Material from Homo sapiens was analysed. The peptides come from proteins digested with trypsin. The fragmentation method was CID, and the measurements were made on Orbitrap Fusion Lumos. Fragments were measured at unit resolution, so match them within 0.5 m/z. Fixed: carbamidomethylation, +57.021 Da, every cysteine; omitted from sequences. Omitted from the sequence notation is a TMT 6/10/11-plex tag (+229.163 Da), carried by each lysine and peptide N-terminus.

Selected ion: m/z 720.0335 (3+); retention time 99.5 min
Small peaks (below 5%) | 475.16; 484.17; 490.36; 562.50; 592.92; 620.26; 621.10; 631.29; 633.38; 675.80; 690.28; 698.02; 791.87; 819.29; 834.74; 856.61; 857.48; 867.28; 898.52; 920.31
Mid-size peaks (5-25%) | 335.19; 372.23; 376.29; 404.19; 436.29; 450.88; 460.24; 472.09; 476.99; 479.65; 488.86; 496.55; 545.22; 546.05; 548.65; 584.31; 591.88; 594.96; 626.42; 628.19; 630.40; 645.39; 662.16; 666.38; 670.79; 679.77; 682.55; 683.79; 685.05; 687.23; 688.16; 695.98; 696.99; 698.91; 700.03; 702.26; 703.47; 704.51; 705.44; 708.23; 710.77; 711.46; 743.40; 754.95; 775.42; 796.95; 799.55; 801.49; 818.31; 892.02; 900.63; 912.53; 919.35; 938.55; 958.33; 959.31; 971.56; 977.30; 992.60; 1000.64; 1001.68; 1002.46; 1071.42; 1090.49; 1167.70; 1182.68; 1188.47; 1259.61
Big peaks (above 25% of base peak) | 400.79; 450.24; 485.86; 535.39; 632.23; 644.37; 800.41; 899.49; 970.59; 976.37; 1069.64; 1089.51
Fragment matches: y2 at 335.19, y3 at 472.09, y4 at 632.23, y5 at 818.31, y6 at 919.35, y7 at 976.37, y7^2 at 488.86, y8 at 1089.51, y8^2 at 545.22, y9 at 1188.47, y9^2 at 594.96, y10 at 1259.61, y10^2 at 630.40, y11^2 at 679.77, y12^2 at 708.23, b4 at 644.37, b5 at 743.40, b6 at 800.41, b6^2 at 400.79, b7 at 899.49, b7^2 at 450.24, b8 at 970.59, b8^2 at 485.86, b9 at 1069.64, b9^2 at 535.39, b10 at 1182.68, b10^2 at 591.88, b15^2 at 912.53, b16^2 at 992.60, y7-H2O at 958.33, y8-H2O at 1071.42, b13-H2O^2 at 754.95, y4 13C at 633.38, b4 13C at 645.39, b6 13C at 801.49, y5 13C at 819.29, b7 13C at 900.63, y6 13C at 920.31, b8 13C at 971.56, y7 13C at 977.30, y8 13C at 1090.49
Possible peptides:
  QASQVGVAVLGTWCHCR	high
PTMs: only the fixed ones | Molecular formula: C89[13C]4H149N28[15N]O26S2 | Mass error: +0.6 ppm | Intensity explained: 68% | Bond coverage: 13 of 16 | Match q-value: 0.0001 | Protein: Phosphatidylinositol N-acetylglucosaminyltransferase subunit Q (PIGQ, Q9BRB3) | Protein positions: 54-70 | Species: Homo sapiens | Observed mass: 2157.079 Da